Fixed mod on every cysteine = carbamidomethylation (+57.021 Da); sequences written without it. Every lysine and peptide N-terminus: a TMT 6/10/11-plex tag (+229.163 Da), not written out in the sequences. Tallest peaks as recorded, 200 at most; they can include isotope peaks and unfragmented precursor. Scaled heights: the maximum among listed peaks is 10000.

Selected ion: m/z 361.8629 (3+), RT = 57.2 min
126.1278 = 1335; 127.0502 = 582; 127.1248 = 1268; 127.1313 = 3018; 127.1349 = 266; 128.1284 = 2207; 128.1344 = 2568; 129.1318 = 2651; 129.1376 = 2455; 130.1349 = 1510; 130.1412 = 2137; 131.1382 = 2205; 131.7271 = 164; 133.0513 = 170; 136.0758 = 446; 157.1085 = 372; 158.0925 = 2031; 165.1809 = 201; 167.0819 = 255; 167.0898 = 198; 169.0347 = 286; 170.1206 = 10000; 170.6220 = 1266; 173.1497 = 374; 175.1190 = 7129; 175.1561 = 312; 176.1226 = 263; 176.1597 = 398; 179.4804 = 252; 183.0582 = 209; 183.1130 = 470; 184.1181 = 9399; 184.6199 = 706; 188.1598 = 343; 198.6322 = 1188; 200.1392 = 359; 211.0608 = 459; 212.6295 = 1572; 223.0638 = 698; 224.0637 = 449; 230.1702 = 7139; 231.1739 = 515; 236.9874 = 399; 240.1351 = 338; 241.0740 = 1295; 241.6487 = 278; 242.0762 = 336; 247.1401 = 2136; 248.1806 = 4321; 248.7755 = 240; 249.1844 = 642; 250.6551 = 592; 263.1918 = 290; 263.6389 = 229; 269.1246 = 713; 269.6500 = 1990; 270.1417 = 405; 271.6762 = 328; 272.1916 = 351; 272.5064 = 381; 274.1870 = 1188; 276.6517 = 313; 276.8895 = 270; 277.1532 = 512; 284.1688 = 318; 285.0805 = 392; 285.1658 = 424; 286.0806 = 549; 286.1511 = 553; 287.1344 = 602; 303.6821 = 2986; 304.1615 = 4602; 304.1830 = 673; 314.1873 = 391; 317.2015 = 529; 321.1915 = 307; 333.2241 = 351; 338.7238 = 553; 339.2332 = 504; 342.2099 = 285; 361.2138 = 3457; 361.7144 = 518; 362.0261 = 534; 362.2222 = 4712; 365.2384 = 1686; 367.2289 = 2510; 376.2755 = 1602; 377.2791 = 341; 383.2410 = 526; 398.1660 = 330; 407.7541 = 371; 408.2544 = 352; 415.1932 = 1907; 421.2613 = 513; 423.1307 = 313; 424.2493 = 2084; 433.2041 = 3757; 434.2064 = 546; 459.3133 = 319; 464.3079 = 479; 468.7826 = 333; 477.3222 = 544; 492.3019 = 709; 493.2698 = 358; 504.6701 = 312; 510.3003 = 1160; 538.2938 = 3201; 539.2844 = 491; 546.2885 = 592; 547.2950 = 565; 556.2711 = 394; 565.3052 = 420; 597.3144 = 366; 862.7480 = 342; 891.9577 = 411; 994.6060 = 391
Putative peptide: HGNIEER (almost certain, 98%)
Mods: only the fixed ones; Monoisotopic mass: 1082.5672 Da; Bond coverage: 6 of 6; Measured neutral mass: 1082.567 Da
Ions assigned: 126.1278 [tag reporter], 127.1248 [tag reporter], 127.1313 [tag reporter], 127.1349 [tag reporter], 128.1284 [tag reporter], 128.1344 [tag reporter], 129.1318 [tag reporter], 129.1376 [tag reporter], 130.1349 [tag reporter], 130.1412 [tag reporter], 131.1382 [tag reporter], 157.1085 [y(1)-H2O], 158.0925 [y(1)-NH3], 175.1190 [y(1)], 176.1226 [y(1)+i], 184.1181 [b(1)²⁺], 184.6199 [b(1)²⁺+i], 212.6295 [b(2)²⁺], 230.1702 [intact tag], 231.1739 [intact tag+i], 269.6500 [b(3)²⁺], 286.1511 [y(2)-H2O], 287.1344 [y(2)-NH3], 304.1615 [y(2)], 339.2332 [a(1)], 367.2289 [b(1)], 415.1932 [y(3)-H2O], 424.2493 [b(2)], 433.2041 [y(3)], 434.2064 [y(3)+i], 510.3003 [a(3)], 538.2938 [b(3)], 546.2885 [y(4)]

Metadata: The material is from Homo sapiens. The peptides result from digestion with trypsin. Fragmentation: HCD; instrument: Q Exactive.